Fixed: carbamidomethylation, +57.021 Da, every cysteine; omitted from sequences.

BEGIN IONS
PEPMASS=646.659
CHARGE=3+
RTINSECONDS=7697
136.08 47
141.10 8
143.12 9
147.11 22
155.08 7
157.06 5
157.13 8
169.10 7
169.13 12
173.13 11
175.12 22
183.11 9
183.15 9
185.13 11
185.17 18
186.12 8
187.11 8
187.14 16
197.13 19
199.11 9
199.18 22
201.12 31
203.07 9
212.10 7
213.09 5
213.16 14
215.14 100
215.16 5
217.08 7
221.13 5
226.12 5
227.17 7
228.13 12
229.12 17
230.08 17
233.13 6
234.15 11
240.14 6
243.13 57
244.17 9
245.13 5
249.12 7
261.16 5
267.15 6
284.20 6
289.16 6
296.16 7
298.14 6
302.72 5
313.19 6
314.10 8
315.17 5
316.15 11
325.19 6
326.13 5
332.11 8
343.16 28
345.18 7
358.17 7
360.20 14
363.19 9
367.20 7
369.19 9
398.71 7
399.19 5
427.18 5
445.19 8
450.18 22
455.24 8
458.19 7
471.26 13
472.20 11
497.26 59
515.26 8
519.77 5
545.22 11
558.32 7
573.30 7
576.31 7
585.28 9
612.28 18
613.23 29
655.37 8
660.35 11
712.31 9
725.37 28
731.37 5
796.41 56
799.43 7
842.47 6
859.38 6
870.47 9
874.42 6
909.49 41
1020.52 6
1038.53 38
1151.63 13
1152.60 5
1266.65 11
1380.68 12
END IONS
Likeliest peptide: LESDINDLEIALDHANR
Estimated probability: 0.99
Chemical formula: C81H132N24O31 | Calculated monoisotopic mass: 1936.9490 Da | Intensity explained: 54% | Backbone bonds with an ion: 14 of 16 | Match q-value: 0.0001 | Neutral mass: 1936.955 Da
Peaks accounted for: 157.13 (internal IA-CO), 175.12 (y1), 185.13 (internal IA), 201.12 (internal DI-CO), 203.07 (internal SD), 215.14 (a2), 217.08 (internal ES), 228.13 (internal IN), 229.12 (internal DI), 230.08 (internal ND), 243.13 (b2), 289.16 (y2), 298.14 (internal SDI-H2O), 314.10 (internal ESD-H2O), 316.15 (internal SDI), 332.11 (internal ESD), 343.16 (internal DIN), 360.20 (y3), 363.19 (y6(2+)), 398.71 (y7(2+)), 427.18 (b4-H2O), 445.19 (b4), 455.24 (y8(2+)), 458.19 (internal DIND), 497.26 (y4), 519.77 (y9(2+)), 576.31 (y10(2+)), 612.28 (y5), 725.37 (y6), 796.41 (y7), 909.49 (y8), 1020.52 (y9-H2O), 1038.53 (y9), 1151.63 (y10), 1266.65 (y11), 1380.68 (y12)

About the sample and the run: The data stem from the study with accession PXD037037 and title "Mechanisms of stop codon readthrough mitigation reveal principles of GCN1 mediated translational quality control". Species in the dataset: Caenorhabditis elegans and Homo sapiens. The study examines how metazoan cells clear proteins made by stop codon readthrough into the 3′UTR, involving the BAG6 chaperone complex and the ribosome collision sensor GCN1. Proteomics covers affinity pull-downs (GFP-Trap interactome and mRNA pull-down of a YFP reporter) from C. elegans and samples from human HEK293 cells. The sample was digested using trypsin. Tandem mass spectra were obtained on Q Exactive HF by means of HCD fragmentation.